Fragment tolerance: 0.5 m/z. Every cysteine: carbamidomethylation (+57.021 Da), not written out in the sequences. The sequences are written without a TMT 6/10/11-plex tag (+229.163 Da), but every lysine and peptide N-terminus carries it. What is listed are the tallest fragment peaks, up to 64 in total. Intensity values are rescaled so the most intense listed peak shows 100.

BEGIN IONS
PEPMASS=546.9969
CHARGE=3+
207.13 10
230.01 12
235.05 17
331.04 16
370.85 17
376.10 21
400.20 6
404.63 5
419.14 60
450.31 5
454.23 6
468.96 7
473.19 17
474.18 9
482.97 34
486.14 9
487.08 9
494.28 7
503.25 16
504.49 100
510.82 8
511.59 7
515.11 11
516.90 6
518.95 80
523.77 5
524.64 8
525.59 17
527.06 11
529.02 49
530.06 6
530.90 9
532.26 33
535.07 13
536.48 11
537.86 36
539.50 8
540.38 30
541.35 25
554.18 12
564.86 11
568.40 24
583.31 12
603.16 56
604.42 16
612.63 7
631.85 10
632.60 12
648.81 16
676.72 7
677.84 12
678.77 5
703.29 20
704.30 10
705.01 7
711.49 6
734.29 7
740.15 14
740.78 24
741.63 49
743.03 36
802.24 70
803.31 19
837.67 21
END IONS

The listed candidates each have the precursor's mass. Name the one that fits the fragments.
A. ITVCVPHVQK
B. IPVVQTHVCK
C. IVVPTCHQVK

ITVCVPHVQK (A). Compare the matched b and y ions: 14 for A, 6 for B and 10 for C.

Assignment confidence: 99%
Identified fragments: 370.85 = y4 2+; 376.10 = y1; 419.14 = y5 2+; 450.31 = b6 2+; 468.96 = y6 2+; 486.14 = y2-H2O; 504.49 = y2; 518.95 = b7 2+; 568.40 = b8 2+; 603.16 = y3; 632.60 = b9 2+; 648.81 = y9 2+; 703.29 = b4; 704.30 = b4 M+1; 802.24 = b5; 803.31 = b5 M+1